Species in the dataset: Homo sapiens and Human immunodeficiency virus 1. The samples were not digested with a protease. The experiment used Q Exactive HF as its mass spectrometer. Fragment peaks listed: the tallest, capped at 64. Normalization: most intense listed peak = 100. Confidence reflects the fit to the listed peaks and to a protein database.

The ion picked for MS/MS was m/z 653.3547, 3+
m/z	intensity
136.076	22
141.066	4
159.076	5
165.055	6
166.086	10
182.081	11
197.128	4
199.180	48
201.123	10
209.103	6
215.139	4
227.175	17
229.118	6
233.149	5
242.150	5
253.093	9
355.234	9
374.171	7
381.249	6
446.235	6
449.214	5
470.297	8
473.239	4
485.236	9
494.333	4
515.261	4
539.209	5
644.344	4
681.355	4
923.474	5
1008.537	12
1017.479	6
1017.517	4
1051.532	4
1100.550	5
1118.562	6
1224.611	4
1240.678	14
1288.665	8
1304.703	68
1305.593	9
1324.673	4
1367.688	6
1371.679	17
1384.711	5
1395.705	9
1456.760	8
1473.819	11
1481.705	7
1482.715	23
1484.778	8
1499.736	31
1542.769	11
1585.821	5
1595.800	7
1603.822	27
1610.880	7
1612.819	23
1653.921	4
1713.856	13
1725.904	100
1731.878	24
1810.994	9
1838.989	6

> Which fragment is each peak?
* 197.128 = PV internal
* 199.180 = a2
* 201.123 = DL-CO internal
* 215.139 = y2-H2O
* 227.175 = b2
* 229.118 = DL internal
* 233.149 = y2
* 242.150 = LQ internal
* 253.093 = HD internal
* 355.234 = b3
* 449.214 = PVHD internal
* 485.236 = y4
* 681.355 = y6
* 1240.678 = y10
* 1456.760 = y12
* 1473.819 = b12
* 1585.821 = y13-H2O
* 1603.822 = y13
* 1610.880 = b13
* 1713.856 = y14-H2O
* 1725.904 = b14
* 1731.878 = y14
* 1810.994 = a15
* 1838.989 = b15

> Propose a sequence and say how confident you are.
LLQFTDKRFQPVHDLT (99%)

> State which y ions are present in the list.
y2, y4, y6, y10, y12, y13 and y14.

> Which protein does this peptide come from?
Ras-related protein Rab-2A (RAB2A, P61019, Homo sapiens), residues 23 to 38 (shared; other genes: 1).

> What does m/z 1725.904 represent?
The ion b14 accounts for m/z 1725.904: the first 14 residues (LLQFTDKRFQPVHD), charge 1+.

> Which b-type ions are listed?
b2, b3, b12, b13, b14 and b15.